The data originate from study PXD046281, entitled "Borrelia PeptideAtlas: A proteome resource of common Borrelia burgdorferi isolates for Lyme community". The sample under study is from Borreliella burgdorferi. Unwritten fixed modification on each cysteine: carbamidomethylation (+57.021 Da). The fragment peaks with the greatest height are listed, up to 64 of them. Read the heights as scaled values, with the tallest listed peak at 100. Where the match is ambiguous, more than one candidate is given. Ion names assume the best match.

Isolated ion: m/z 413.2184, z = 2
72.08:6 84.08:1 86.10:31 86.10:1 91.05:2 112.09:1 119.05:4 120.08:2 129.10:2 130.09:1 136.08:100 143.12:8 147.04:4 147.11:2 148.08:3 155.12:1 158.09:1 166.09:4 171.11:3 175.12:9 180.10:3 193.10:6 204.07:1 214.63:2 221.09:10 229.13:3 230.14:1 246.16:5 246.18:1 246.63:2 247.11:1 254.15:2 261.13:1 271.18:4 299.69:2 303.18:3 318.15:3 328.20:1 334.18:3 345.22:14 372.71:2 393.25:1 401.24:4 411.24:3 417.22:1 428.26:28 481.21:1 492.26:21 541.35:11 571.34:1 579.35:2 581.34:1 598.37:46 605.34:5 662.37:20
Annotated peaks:
y1 +R 175.12
y2 +A 246.16
y3 +V 345.22
y4 +M[+15.9949] 492.26
y4^2 246.63
y5 +I 605.34
y5^2 303.18
y6 +G 662.37
b2 +YG 221.09
b3 +I 334.18
b4 +M[+15.9949] 481.21
y1-17 158.09
y2-17 229.13
y3-17 328.20
y4-64 428.26
y4-64^2 214.63
y5-64 541.35
y5-64^2 271.18
y6-64 598.37
b4-64 417.22
a2 193.10
int. GI-28 143.12
int. GI 171.11
int. M[+15.9949]V 247.11
int. IM[+15.9949] 261.13
int. GIM[+15.9949] 318.15
imm. V 72.08
imm. L/I 86.10
imm. R-17 112.09
imm. Y 136.08
Candidate: YGIM[+15.9949]VAR
Posterior probability: 99%
Mods: oxidation on M4
Precursor error: +1.0 ppm
Cleavages seen: 6 of 6
Precursor neutral mass: 824.422 Da
Residues the ladder does not order: none